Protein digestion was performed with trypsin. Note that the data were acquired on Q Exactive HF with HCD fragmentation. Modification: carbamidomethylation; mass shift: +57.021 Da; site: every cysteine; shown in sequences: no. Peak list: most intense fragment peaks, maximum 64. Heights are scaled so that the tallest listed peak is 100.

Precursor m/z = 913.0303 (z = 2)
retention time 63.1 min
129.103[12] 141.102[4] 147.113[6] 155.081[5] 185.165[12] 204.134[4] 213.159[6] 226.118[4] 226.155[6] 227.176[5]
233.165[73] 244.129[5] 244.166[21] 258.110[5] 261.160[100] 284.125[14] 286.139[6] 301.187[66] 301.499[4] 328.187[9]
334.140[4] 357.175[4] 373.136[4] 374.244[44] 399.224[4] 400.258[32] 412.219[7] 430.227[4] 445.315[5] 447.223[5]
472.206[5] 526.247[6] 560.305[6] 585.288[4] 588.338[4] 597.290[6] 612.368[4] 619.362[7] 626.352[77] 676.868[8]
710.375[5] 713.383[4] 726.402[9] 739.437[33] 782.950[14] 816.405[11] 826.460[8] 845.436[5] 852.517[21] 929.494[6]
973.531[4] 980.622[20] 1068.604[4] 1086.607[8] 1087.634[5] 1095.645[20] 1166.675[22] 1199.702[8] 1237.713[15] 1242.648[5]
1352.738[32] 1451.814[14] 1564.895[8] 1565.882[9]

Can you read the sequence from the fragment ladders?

For precursor m/z 913.0303 and charge 2+: neutral mass 1824.046 Da.

Stepping through the y ions from the C-terminus, beginning from water plus a proton (19.018):
y1 147.113: +128.095 = K
y2 244.166: +97.053 = P
y3 301.187: +57.021 = G
y4 400.258: +99.071 = V
y6 626.352: +226.094 = a gap (could be E + P, in either order)
y7 739.437: +113.085 = L/I
y8 852.517: +113.080 = L/I
y9 980.622: +128.105 = K
y10 1095.645: +115.023 = D
y11 1166.675: +71.030 = A
y12 1237.713: +71.038 = A
y13 1352.738: +115.025 = D
y14 1451.814: +99.076 = V
y15 1564.895: +113.081 = L/I
Intact peptide (MH+) less the final y ion: 260.16 = a gap (could be F + L/I, in either order)

b ions in order from the N-terminus, measured from a proton (1.007):
b2 261.160: +260.153 = a gap (could be F + L/I, in either order)
b3 374.244: +113.084 = L/I
b5 588.338: +214.094 = a gap (could be D + V, in either order)
b(n) 845.436: +257.098 = a gap (could be A + W, or C(+57.02) + P, or E + Q, in either order)
b(n) 973.531: +128.095 = K
b(n) 1086.607: +113.076 = L/I
b(n) 1199.702: +113.095 = L/I

These singly charged ions give only part of the sequence: {260.153}LVDAADKLL{226.094}VGPK. Mass does not tell L from I, so L stands for either.

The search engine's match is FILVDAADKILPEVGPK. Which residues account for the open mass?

260.153: FI, 260.152 by calculation
226.094: PE, 226.095 by calculation
Its calculated mass is 1824.040 Da, and the precursor gives 1824.046.

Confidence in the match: confident, 99%
Peak identities: 129.10 [y1-H2O], 147.11 [y1], 155.08 [int GP], 185.17 [int LV-CO], 213.16 [int LV], 226.16 [y2-H2O], 227.18 [int IL], 233.17 [a2], 244.13 [int DK], 244.17 [y2], 258.11 [int DAA], 261.16 [b2], 301.19 [y3], 328.19 [int LVD], 373.14 [int DAAD], 374.24 [b3], 399.22 [int LVDA], 400.26 [y4], 588.34 [b5], 619.36 [y12(2+)], 626.35 [y6], 676.87 [y13(2+)], 726.40 [y14(2+)], 739.44 [y7], 782.95 [y15(2+)], 845.44 [b8], 852.52 [y8], 973.53 [b9], 980.62 [y9], 1068.60 [b10-H2O], 1086.61 [b10], 1095.65 [y10], 1166.68 [y11], 1199.70 [b11], 1237.71 [y12], 1352.74 [y13], 1451.81 [y14], 1564.90 [y15]
Looks chimeric with: TSPADLEALLGSEIEPGK, 2+, precursor 913.98. Ions: 204.13 [y2], 286.14 [b3], 357.18 [b4], 430.23 [y4], 472.21 [b5], 585.29 [b6], 816.41 [y8], 929.49 [y9]